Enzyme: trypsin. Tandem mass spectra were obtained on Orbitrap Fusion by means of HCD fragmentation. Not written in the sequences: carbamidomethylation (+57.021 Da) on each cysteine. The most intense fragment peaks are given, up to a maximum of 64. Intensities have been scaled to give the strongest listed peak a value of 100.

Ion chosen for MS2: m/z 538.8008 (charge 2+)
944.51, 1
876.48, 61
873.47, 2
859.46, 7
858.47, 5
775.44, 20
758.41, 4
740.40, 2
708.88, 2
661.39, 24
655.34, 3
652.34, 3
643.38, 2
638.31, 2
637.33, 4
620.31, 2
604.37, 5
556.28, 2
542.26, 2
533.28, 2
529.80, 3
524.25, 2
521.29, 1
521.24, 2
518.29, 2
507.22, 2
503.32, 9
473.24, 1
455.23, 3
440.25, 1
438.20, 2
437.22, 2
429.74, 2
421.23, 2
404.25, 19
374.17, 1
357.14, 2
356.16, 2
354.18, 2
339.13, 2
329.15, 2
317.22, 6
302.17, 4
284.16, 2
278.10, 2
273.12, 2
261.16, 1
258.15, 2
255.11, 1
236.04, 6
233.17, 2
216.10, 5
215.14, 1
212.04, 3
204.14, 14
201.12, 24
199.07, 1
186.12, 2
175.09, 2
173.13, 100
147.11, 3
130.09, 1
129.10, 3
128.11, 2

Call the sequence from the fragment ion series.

From precursor m/z 538.8008 and charge 2+, the neutral mass comes to 1075.587 Da.

From the C-terminus, the y series, with water plus one proton (19.018) as its origin:
y1 147.11: +128.09 = K
y2 204.14: +57.03 = G
y3 317.22: +113.08 = L/I
y4 404.25: +87.03 = S
y5 503.32: +99.07 = V
y6 604.37: +101.05 = T
y7 661.39: +57.02 = G
y8 775.44: +114.05 = N
y9 876.48: +101.04 = T
Last y -> MH+ (whole peptide): 200.11 = possibly L/I + S, or T + V (order not shown)

The b series goes from the N-terminus, and its starting value is a proton (1.007):
b2 201.12: +200.11 = possibly L/I + S, or T + V (order not shown)
b3 302.17: +101.05 = T
b5 473.24: +171.07 = possibly G + N (order not shown)
b(n) 873.47: +400.23 = a gap that this step does not resolve
Last b ion to MH+ minus water: 185.11 = possibly G + K (order not shown)

From these steps alone: {200.11}TNGTVSLGK. Any L could be I.

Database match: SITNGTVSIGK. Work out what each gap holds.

200.11 = SI (calculated 200.116)
Whole peptide: calculated 1075.587 Da, measured 1075.587.

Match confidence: 99%
Labelled peaks: 129.10 y1-H2O | 130.09 y1-NH3 | 147.11 y1 | 173.13 a2 | 186.12 y2-H2O | 201.12 b2 | 204.14 y2 | 215.14 int(IT) | 216.10 int(TN) | 255.11 int(TNG-H2O) | 258.15 int(GTV) | 273.12 int(TNG) | 284.16 b3-H2O | 302.17 b3 | 317.22 y3 | 374.17 int(TNGT) | 404.25 y4 | 429.74 y9-H2O 2+ | 455.23 b5-H2O | 473.24 b5 | 503.32 y5 | 529.80 precursor-H2O 2+ | 556.28 b6-H2O | 604.37 y6 | 643.38 y7-H2O | 655.34 b7-H2O | 661.39 y7 | 758.41 y8-NH3 | 775.44 y8 | 858.47 y9-H2O | 859.46 y9-NH3 | 873.47 b9 | 876.48 y9